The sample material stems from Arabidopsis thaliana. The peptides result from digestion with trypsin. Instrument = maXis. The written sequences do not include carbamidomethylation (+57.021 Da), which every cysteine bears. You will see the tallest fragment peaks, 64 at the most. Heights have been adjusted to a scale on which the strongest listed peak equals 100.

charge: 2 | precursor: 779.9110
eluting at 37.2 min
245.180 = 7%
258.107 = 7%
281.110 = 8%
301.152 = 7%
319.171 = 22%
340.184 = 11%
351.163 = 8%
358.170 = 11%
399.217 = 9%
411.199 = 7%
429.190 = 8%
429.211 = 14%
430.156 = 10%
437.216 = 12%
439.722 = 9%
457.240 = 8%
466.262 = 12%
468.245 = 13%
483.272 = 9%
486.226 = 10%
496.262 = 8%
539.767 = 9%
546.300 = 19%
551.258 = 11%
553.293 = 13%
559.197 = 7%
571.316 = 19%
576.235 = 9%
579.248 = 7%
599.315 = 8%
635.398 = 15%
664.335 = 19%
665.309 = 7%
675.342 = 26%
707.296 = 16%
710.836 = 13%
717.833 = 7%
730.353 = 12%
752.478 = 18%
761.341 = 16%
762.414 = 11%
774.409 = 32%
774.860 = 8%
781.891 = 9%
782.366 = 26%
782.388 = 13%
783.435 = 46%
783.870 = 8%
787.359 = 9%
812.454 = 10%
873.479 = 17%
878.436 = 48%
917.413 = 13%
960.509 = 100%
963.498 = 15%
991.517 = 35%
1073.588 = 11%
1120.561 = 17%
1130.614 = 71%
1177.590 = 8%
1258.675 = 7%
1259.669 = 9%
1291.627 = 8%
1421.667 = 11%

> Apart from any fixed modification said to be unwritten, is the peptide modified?
No.

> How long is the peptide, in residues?
Length: 16 residues.

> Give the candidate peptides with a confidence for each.
- AASAQGISVVEQVSGR 0.99

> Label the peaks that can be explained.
{"301.152": "b4", "319.171": "y3", "358.170": "internal ASAQ", "411.199": "b5-H2O", "429.211": "b5", "486.226": "b6", "546.300": "y5", "571.316": "a7", "599.315": "b7", "675.342": "y6", "774.409": "y7", "873.479": "y8", "960.509": "y9", "1073.588": "y10", "1130.614": "y11", "1258.675": "y12", "1259.669": "y12 iso1"}

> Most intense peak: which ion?
m/z 960.509 = y9; the last 9 residues (SVVEQVSGR), charge 1+.

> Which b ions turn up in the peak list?
b4, b5, b6 and b7.

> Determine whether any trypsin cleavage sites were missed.
Zero missed sites.